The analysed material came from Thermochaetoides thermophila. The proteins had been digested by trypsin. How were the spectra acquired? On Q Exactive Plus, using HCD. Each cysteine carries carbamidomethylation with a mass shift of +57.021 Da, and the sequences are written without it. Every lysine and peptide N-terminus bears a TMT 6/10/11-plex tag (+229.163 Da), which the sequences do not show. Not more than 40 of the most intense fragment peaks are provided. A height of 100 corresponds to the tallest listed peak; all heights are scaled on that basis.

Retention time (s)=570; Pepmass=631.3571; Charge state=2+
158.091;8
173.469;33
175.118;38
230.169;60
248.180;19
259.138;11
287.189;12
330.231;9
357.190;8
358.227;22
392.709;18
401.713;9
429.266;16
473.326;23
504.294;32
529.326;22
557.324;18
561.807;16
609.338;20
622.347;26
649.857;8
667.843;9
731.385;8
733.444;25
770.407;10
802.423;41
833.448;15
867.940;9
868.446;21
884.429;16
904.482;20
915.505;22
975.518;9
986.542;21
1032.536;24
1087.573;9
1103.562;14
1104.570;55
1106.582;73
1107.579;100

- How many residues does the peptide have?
  12 amino acid residues.

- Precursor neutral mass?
  By the relation M = (m/z − 1.00728) × 2, M is 1260.700 Da.

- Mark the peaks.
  {"230.169": "intact tag", "802.423": "b8", "175.118": "y1", "622.347": "parent-18(2+)", "915.505": "b9", "358.227": "b2", "986.542": "b10", "904.482": "y10", "429.266": "b3", "833.448": "y9", "287.189": "b1", "259.138": "y2-17", "330.231": "a2", "975.518": "y11", "158.091": "y1-17", "731.385": "b7"}

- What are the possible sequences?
  GAAGGSTALATR
Certainty: 0.99

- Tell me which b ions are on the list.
  b1, b2, b3, b7, b8, b9 and b10.

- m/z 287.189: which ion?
  At m/z 287.189: b1, corresponding to the first residue (G), charge 1+.